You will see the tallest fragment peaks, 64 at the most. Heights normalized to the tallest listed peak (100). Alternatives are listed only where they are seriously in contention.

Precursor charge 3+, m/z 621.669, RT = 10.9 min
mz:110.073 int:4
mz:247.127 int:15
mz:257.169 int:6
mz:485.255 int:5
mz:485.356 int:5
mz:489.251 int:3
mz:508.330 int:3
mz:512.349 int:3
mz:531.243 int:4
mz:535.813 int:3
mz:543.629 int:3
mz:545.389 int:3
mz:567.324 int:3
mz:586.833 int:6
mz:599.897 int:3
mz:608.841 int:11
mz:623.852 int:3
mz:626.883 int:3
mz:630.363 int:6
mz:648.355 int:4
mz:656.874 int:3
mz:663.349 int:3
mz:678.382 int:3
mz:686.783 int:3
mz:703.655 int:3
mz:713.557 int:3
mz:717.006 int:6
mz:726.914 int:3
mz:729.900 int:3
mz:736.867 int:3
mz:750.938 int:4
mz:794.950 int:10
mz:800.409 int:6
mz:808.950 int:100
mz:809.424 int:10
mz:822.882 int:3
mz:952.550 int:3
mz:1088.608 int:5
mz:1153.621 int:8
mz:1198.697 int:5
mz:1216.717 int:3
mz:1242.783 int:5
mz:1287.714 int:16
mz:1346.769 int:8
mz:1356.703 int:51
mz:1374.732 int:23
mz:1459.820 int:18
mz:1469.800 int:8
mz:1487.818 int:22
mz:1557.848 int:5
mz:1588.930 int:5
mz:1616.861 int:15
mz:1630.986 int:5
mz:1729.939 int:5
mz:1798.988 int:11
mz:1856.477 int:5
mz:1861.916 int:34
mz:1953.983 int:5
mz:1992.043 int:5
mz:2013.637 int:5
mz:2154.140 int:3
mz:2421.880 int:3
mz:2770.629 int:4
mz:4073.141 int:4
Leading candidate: RAKRTLSSSTQASIEID
Confidence in the match: 50%
Also possible: RAKRTLSSSTQASLEID (50%)
Leucine and isoleucine cannot be told apart here.
Peak identities, assuming the first:
ion	m/z
y2	247.13
y4	489.25
b11^2+	608.84
b15-17^2+	800.41
y15-18^2+	809.42
b10	1088.61
b12	1287.71
b13-18	1356.70
b13	1374.73
a14	1459.82
b14-18	1469.80
b14	1487.82
b15	1616.86
b16	1729.94

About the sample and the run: Species sampled: Homo sapiens. Conditions of this sample: run type: fraction series; strain: IHW09052; material: HLA-homozygous B lymphoblastoid cells; medium: RPMI with 15% fetal bovine serum and sodium pyruvate; extract: HLA-DQ-bound peptides (SPVL3 antibody affinity eluate); fraction: RP-HPLC fraction 25. No protease digestion was performed before the peptides were measured. Instrument | TripleTOF 5600.